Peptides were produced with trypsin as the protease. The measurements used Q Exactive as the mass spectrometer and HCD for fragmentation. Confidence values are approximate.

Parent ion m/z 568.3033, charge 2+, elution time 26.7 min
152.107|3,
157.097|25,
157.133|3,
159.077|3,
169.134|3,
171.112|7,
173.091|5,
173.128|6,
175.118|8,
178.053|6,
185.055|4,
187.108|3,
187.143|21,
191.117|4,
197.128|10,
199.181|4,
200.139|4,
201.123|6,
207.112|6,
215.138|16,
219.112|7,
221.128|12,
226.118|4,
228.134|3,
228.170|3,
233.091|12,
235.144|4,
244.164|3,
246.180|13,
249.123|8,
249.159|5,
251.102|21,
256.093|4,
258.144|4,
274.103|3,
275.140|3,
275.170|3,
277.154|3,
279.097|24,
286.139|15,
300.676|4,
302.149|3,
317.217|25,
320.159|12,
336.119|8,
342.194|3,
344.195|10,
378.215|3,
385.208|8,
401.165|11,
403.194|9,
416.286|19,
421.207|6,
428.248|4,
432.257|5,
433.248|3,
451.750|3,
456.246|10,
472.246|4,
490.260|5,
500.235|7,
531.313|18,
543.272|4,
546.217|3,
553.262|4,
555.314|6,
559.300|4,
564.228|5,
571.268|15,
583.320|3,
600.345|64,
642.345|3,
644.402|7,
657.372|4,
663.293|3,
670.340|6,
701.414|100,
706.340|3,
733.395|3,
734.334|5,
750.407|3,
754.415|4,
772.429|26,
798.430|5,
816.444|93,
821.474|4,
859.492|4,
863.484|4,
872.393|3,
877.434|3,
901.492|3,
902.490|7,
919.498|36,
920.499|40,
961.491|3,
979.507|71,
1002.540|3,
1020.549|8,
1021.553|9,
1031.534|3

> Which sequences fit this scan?
GVYDGLDVAVK - firm

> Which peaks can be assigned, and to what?
ion	m/z
y7+	701.41
y8+	816.44
y9+	979.51
y3+	317.22
b2+	157.10
y4+	416.29
y5+	531.31
int(DGL)	286.14
y2+	246.18
b3+	320.16
int(DGLD)	401.17
int(YDG)	336.12
int(GLDV)	385.21
y6+	644.40
y8-H2O+	798.43
y9++	490.26
prec-H2O++	559.30
y9-H2O+	961.49
b3-H2O+	302.15
y2-H2O+	228.17
Probably mixed in: ITFATPAGLSR [z=2] - y1+ 175.12, b2+ 215.14, y4+ 432.26, y6+ 600.35, y8+ 772.43, y9+ 919.50, y10+ 1020.55